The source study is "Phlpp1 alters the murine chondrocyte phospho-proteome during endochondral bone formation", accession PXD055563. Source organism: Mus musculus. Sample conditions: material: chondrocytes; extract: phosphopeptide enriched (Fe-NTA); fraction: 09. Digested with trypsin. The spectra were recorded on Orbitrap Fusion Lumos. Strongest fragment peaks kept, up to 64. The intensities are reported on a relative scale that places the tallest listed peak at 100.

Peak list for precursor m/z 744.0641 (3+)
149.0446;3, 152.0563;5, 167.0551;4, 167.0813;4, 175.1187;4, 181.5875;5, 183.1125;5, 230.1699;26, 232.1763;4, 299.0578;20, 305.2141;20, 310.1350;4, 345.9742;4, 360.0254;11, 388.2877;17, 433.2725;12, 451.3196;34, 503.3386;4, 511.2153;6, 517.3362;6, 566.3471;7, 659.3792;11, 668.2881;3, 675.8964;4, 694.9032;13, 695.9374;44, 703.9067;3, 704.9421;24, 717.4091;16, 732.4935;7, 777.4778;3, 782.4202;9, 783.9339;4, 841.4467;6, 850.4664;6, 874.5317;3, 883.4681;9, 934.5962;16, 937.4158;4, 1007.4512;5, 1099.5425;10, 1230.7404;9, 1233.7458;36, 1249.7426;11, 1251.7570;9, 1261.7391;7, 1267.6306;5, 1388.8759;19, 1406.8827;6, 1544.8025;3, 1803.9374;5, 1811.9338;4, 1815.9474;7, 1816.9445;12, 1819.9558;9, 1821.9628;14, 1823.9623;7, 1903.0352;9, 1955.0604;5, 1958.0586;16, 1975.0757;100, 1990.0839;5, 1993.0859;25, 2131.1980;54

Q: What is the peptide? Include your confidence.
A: {"(tmtpro)-QK(tmtpro)S(ph)VSETSEDK(tmtpro)": 0.99}

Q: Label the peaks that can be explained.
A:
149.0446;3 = unassigned, 152.0563;5 = unassigned, 167.0551;4 = unassigned, 167.0813;4 = unassigned, 175.1187;4 = unassigned, 181.5875;5 = unassigned, 183.1125;5 = unassigned, 230.1699;26 = unassigned, 232.1763;4 = unassigned, 299.0578;20 = unassigned, 305.2141;20 = whole tag, 310.1350;4 = unassigned, 345.9742;4 = unassigned, 360.0254;11 = unassigned, 388.2877;17 = unassigned, 433.2725;12 = b1, 451.3196;34 = y1, 503.3386;4 = unassigned, 511.2153;6 = unassigned, 517.3362;6 = b4-H3PO4 2+, 566.3471;7 = y2, 659.3792;11 = unassigned, 668.2881;3 = unassigned, 675.8964;4 = b7-H3PO4 2+, 694.9032;13 = unassigned, 695.9374;44 = unassigned, 703.9067;3 = unassigned, 704.9421;24 = unassigned, 717.4091;16 = unassigned, 732.4935;7 = unassigned, 777.4778;3 = unassigned, 782.4202;9 = y4, 783.9339;4 = b9-H3PO4 2+, 841.4467;6 = b10-H3PO4 2+, 850.4664;6 = y10-H3PO4 2+, 874.5317;3 = unassigned, 883.4681;9 = y5, 934.5962;16 = b3-H3PO4, 937.4158;4 = unassigned, 1007.4512;5 = unassigned, 1099.5425;10 = y7, 1230.7404;9 = unassigned, 1233.7458;36 = unassigned, 1249.7426;11 = b6-H3PO4, 1251.7570;9 = unassigned, 1261.7391;7 = unassigned, 1267.6306;5 = y9-H3PO4, 1388.8759;19 = unassigned, 1406.8827;6 = unassigned, 1544.8025;3 = unassigned, 1803.9374;5 = unassigned, 1811.9338;4 = unassigned, 1815.9474;7 = unassigned, 1816.9445;12 = unassigned, 1819.9558;9 = unassigned, 1821.9628;14 = unassigned, 1823.9623;7 = unassigned, 1903.0352;9 = unassigned, 1955.0604;5 = unassigned, 1958.0586;16 = unassigned, 1975.0757;100 = unassigned, 1990.0839;5 = unassigned, 1993.0859;25 = unassigned, 2131.1980;54 = unassigned

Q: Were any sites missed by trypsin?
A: 1, namely after K2.

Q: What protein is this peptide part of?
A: Biorientation of chromosomes in cell division protein 1-like 1 (Bod1l, E9Q6J5), residues 2905 to 2915.